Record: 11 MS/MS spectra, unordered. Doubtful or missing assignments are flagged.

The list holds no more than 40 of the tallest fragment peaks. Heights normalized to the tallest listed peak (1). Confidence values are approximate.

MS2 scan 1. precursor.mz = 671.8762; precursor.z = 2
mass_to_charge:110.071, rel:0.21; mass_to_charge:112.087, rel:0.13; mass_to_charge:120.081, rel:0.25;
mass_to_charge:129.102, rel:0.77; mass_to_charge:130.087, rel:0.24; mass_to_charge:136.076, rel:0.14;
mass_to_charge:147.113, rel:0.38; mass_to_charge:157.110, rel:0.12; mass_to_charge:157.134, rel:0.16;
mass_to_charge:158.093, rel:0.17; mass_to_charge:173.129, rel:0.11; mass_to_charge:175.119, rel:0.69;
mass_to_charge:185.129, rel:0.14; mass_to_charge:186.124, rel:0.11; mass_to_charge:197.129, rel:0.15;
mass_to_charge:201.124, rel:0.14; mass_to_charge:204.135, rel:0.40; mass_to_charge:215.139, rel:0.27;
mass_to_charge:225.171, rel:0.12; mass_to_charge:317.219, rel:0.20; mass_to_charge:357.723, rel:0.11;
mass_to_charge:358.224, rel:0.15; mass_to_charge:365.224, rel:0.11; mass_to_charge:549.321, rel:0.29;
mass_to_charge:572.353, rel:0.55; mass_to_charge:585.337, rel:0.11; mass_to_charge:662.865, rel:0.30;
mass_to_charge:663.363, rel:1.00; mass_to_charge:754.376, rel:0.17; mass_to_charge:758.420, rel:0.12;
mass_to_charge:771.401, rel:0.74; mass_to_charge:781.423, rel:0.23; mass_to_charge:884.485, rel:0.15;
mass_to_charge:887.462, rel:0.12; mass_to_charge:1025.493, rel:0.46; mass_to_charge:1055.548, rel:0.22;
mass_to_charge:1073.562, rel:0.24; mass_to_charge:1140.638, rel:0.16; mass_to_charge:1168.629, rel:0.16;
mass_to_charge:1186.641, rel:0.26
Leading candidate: none found

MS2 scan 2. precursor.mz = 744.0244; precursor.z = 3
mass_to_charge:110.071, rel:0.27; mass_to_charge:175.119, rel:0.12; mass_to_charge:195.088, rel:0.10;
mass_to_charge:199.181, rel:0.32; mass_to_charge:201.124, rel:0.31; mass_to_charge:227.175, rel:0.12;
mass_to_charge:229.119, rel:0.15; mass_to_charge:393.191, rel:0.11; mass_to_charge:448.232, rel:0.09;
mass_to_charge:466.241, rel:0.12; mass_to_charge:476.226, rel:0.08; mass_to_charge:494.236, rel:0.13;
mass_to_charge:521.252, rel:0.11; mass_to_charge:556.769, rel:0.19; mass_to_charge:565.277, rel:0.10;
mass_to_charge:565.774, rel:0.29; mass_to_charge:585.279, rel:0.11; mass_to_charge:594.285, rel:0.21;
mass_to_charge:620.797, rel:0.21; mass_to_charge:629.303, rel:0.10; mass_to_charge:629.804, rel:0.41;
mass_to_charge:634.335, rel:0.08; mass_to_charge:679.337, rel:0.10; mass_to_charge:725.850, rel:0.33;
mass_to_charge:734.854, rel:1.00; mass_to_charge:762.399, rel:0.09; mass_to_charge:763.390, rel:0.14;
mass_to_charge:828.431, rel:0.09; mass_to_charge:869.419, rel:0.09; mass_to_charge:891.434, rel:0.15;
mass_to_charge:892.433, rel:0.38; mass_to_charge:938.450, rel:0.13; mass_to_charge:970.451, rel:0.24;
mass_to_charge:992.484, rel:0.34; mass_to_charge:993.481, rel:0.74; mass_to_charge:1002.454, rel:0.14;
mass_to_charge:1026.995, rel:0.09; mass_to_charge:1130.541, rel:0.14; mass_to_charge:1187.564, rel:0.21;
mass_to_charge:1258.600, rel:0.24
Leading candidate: ILSDM[+15.9949]RSQYEVM[+15.9949]AEQNRK
Estimated confidence: 60%
Interpreted peaks:
892.433 → y7
199.181 → a2
970.451 → y16-CH4SO(2+)
1002.454 → y16(2+)
227.175 → b2
828.431 → y7-CH4SO

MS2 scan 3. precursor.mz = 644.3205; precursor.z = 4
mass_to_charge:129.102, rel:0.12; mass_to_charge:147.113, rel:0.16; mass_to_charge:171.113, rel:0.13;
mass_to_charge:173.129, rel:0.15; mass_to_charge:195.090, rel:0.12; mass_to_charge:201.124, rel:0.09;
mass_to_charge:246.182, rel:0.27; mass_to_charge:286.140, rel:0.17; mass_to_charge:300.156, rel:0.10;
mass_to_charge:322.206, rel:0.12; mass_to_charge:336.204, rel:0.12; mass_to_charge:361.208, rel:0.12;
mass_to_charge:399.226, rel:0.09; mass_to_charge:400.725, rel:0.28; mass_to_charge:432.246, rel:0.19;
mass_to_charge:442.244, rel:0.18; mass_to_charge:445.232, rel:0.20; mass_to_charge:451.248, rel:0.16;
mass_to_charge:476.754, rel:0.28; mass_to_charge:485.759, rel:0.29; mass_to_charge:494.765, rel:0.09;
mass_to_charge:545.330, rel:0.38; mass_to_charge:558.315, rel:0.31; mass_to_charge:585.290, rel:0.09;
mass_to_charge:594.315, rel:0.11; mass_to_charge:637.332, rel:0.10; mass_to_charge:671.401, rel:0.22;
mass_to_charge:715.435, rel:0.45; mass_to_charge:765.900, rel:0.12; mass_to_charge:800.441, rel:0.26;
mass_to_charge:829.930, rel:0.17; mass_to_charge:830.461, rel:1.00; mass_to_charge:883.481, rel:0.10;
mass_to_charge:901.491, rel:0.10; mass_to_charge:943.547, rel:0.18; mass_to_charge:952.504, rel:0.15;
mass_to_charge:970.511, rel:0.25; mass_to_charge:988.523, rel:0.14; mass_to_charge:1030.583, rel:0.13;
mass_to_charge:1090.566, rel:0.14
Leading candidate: M[+15.9949]QQAEQALQDILRDAQISEGASR
Estimated confidence: 60%
Interpreted peaks:
829.930 → y15(2+)
765.900 → y14(2+)

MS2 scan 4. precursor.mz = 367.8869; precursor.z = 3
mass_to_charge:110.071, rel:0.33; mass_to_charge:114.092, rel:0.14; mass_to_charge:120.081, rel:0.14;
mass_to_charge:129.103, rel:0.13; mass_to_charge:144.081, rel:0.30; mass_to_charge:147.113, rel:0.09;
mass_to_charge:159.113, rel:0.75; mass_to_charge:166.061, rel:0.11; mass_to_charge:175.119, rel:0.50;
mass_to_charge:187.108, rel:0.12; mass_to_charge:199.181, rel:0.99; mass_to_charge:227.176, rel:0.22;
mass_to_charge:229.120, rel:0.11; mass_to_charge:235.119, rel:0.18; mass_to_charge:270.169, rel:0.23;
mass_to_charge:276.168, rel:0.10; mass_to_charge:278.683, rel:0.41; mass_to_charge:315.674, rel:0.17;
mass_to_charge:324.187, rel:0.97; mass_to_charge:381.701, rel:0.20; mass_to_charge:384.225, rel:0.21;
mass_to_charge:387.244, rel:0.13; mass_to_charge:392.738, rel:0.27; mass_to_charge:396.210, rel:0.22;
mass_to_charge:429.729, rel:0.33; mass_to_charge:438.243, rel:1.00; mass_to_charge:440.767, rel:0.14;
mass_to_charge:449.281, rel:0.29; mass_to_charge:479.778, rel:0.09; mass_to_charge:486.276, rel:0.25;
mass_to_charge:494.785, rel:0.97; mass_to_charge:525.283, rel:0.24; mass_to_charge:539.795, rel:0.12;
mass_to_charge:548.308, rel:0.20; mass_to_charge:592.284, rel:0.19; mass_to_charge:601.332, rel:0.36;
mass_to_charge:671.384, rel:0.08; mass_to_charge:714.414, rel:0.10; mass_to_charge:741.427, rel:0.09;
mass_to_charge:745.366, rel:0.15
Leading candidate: LIIVASQAMR
Estimated confidence: 50%
Interpreted peaks:
438.243 → y8(2+)
199.181 → a2
494.785 → y9(2+)
175.119 → y1
429.729 → y8-NH3(2+)
486.276 → y9-NH3(2+)
227.176 → b2
381.701 → y7(2+)
592.284 → y5
745.366 → y7-NH3

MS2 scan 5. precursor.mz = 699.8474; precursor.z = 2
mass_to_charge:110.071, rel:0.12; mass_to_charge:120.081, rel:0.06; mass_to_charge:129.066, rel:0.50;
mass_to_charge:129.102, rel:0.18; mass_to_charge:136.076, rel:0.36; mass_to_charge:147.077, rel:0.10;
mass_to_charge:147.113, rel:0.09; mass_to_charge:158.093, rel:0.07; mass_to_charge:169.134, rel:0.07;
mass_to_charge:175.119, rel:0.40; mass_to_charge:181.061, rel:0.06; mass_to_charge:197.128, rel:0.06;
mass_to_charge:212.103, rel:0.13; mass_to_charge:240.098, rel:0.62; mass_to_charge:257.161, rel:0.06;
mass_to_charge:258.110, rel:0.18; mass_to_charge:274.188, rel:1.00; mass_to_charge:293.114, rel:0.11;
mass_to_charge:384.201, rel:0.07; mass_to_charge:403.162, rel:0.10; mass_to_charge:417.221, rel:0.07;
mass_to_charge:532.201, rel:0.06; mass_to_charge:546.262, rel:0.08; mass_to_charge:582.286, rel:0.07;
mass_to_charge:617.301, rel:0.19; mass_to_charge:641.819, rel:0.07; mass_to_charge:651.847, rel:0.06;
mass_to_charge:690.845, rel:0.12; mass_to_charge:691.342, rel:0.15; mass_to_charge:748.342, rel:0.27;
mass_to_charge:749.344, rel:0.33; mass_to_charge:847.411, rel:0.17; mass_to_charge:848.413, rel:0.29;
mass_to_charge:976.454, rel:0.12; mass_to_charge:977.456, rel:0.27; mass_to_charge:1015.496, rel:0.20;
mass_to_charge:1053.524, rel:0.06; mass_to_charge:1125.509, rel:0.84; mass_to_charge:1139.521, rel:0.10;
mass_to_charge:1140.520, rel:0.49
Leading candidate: not identified

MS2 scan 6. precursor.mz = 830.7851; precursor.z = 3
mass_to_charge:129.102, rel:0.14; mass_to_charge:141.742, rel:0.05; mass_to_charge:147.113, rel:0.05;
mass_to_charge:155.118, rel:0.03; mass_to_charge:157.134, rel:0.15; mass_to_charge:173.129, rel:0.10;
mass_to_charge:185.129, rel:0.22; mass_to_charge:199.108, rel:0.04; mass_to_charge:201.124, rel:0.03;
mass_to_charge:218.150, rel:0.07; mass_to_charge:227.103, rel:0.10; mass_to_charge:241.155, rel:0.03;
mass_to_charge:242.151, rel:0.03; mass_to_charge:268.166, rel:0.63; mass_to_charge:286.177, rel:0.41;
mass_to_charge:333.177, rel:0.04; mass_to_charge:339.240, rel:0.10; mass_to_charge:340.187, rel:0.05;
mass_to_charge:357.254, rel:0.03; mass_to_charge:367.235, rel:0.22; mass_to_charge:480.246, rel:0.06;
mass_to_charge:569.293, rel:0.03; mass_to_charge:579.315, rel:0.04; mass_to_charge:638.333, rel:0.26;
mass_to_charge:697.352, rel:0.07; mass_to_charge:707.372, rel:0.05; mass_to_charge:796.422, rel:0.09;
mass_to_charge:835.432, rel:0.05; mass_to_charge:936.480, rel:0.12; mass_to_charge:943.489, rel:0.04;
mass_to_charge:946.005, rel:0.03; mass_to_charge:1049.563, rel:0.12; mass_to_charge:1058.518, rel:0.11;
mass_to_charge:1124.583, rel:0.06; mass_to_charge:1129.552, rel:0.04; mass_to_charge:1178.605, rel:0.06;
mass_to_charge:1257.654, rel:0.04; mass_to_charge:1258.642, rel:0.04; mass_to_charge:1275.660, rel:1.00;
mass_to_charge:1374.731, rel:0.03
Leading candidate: unidentified

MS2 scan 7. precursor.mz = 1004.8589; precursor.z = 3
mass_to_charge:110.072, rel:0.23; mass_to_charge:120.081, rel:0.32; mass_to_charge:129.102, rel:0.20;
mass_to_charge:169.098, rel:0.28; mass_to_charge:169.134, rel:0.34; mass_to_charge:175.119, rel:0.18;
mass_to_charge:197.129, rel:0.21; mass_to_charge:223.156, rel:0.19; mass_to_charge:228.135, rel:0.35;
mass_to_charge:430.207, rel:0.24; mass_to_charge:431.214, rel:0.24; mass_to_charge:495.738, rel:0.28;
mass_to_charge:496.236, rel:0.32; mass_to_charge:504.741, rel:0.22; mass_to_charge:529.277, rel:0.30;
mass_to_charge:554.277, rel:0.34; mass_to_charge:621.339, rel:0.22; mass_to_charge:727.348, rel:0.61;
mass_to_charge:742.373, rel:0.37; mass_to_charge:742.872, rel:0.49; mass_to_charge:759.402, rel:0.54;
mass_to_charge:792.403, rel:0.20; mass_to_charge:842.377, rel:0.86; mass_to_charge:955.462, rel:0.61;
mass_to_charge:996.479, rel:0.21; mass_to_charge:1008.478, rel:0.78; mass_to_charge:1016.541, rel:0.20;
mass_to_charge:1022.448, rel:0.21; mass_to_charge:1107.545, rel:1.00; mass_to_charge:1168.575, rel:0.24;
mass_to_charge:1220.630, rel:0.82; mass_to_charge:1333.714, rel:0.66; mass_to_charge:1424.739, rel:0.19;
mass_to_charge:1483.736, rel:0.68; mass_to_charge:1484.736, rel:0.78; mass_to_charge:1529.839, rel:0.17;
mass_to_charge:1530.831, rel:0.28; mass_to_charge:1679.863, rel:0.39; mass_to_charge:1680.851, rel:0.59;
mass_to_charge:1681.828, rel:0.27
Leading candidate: no reliable match

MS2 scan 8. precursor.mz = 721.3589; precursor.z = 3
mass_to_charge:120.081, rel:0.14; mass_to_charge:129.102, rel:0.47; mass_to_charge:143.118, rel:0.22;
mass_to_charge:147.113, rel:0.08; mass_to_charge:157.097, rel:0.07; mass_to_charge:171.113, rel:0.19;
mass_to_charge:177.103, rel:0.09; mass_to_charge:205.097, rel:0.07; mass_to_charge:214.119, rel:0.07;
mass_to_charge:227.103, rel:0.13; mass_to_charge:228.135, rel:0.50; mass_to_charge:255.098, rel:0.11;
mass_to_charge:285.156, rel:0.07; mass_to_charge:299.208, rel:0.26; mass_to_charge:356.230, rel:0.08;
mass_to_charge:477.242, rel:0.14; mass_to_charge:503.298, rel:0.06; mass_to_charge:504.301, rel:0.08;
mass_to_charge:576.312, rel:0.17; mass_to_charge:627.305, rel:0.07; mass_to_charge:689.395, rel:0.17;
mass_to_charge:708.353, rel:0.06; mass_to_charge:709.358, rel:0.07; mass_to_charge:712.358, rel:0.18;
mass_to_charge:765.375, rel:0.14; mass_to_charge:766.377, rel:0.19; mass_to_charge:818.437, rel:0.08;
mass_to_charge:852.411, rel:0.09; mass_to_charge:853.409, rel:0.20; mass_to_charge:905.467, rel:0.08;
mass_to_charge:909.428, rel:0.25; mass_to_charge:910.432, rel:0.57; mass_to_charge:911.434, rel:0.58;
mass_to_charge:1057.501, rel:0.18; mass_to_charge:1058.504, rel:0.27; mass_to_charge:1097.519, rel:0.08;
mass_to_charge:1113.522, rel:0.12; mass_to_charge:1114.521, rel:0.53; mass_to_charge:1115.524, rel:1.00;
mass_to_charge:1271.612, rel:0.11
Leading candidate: unknown

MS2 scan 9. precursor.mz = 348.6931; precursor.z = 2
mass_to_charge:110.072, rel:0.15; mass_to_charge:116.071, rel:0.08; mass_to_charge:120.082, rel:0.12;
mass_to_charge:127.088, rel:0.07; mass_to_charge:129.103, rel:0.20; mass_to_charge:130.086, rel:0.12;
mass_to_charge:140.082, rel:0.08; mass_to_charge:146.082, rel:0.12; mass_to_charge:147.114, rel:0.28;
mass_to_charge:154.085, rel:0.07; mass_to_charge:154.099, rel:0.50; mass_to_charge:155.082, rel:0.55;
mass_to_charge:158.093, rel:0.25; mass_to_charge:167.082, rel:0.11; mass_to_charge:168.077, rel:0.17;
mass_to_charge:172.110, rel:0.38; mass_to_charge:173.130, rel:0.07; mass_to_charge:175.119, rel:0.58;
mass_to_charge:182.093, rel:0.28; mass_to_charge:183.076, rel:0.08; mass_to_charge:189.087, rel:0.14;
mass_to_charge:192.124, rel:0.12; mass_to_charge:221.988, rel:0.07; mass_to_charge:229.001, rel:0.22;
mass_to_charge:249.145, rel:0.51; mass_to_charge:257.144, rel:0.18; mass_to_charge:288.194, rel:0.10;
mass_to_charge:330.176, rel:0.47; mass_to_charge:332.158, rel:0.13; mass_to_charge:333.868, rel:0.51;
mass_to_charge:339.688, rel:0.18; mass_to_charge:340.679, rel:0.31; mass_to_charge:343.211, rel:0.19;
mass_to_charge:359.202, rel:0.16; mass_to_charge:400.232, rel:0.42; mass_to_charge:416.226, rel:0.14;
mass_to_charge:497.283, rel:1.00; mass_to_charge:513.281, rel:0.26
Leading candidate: not identified

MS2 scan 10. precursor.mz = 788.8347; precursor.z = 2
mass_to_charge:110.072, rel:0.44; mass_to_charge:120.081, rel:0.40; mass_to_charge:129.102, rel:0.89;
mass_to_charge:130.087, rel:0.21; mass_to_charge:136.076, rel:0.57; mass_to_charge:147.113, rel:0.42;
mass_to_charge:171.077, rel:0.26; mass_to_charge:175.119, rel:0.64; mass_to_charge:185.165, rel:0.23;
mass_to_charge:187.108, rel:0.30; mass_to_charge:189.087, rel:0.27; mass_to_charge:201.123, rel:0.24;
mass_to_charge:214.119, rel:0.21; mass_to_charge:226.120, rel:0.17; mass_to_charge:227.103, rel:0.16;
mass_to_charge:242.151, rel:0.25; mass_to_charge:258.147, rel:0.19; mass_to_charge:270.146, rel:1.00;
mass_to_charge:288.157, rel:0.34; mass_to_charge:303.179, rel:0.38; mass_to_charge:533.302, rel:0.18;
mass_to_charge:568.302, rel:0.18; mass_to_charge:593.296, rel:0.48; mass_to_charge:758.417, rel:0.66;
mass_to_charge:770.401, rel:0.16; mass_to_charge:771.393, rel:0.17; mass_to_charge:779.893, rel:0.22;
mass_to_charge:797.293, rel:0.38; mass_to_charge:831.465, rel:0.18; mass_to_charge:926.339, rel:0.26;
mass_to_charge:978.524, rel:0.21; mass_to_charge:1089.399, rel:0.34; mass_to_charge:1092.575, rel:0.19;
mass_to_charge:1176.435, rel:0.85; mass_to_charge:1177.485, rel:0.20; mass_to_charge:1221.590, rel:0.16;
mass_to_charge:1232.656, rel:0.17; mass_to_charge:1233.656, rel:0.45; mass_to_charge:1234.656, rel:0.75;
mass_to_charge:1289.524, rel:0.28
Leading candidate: no peptide assigned

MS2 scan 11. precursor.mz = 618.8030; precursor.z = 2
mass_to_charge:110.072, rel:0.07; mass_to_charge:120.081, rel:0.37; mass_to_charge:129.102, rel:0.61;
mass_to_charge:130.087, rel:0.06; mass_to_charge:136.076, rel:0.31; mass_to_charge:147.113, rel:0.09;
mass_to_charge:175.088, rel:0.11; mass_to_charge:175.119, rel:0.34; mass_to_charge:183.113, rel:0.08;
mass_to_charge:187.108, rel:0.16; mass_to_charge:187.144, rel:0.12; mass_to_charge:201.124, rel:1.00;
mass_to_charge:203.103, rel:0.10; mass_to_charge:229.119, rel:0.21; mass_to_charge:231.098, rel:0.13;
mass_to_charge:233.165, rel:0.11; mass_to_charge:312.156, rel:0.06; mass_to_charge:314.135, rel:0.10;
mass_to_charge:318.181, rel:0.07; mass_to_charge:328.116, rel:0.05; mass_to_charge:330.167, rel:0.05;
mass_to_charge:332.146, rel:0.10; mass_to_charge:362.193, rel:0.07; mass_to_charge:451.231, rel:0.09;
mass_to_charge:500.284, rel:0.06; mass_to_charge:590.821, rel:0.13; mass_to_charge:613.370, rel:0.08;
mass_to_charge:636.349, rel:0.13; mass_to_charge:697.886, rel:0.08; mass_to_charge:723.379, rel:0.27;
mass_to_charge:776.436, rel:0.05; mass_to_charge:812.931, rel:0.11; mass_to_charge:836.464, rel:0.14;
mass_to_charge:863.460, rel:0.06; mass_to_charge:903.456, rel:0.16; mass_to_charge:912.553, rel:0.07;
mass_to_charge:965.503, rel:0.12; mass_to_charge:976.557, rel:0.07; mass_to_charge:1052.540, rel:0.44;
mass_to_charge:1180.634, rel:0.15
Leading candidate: FWSLEDGLNR
Estimated confidence: 20%
Not ruled out: SLEDQVEM[+15.9949]LR as its M+1 isotope (prob. 20%)
Interpreted peaks (best match):
120.081 → F immonium
175.119 → y1
903.456 → y8

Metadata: Derived from Homo sapiens. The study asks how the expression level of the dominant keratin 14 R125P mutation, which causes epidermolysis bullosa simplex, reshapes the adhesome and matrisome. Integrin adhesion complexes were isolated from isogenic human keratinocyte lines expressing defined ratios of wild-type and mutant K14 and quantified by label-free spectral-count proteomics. Sample details: material: integrin adhesion complexes from keratinocytes; time: 72 h culture; extract: DTBP-crosslinked integrin adhesion complex isolation, in-gel trypsin digestion. For digestion, trypsin was used. Spectra from Q Exactive HF.